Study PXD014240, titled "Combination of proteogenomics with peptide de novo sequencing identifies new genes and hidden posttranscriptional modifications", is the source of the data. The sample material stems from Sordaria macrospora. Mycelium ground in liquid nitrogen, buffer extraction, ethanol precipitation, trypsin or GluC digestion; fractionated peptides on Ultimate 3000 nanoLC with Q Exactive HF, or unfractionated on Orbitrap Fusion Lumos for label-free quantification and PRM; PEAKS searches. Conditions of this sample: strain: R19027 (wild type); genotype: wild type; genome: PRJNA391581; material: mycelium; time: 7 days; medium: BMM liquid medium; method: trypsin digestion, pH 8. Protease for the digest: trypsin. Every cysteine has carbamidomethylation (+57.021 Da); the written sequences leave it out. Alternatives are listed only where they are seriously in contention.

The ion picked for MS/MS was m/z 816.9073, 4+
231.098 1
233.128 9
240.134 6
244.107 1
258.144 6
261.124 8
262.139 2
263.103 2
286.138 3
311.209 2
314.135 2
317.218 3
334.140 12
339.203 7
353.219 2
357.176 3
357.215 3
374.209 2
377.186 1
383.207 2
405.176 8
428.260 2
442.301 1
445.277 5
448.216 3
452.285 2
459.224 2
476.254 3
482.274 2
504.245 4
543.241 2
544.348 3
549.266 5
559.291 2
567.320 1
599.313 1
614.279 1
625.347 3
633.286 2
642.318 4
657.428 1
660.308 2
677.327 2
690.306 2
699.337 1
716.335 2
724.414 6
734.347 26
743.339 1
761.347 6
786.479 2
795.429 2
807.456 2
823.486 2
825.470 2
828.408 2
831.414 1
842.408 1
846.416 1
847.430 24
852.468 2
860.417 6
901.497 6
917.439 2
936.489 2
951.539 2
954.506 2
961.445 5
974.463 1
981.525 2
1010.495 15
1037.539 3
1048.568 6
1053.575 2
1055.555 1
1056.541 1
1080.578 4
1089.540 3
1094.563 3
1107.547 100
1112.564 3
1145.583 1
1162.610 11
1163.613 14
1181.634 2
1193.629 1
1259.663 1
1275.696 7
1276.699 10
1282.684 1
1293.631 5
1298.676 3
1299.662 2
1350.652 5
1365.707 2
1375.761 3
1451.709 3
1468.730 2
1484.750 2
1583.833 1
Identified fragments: y9 1107.547; y6 734.347; y7 847.430; y8 1010.495; b3 334.140; internal PY-CO 233.128; internal PY 261.124; b4 405.176; b8 761.347; b9 860.417; y4 549.266; y11 1350.652; y10 1293.631; b5 504.245; b14 1298.676; y12 1451.709; y3 448.216; internal AVEG 357.176; a5 476.254; y9-H2O 1089.540; internal DAV 286.138; internal PYI 374.209; y6-H2O 716.335; y2 262.139; b6 633.286; internal PVWV 482.274; internal PVW 383.207; internal FD 263.103; y5 677.327; b15 1484.750; y5-NH3 660.308; b7 690.306; internal PYIGQ 559.291; b10 917.439; internal TE 231.098; b16 1583.833; b9-H2O 842.408; internal GW 244.107; b11 974.463; b8-H2O 743.339
Match: AFDAVEGAVGGKPVWVTETGWPYIGQTWDK (prob. 0.99)
Monoisotopic mass: 3263.5928 Da
Precursor mass error: +2.2 ppm
Matched intensity: 61%
Cleavages seen: 23 of 29
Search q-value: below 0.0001
Protein: Glucan 1,3-beta-glucosidase (SMACR_08936, A0A8S8ZNZ9)
Protein positions: 228-257
Taxon: Sordaria macrospora
Order not shown by the fragments: A1-D3, K12-V14, T17-E18, D29-K30
Looks chimeric with: GVTVLNFDELVQLGK (2+), giving b3 258.144; y3 317.218; b4 357.215; y4 445.277; y5 544.348; y6 657.428; y8 901.497; y9 1048.568; y10 1162.610; y11 1275.696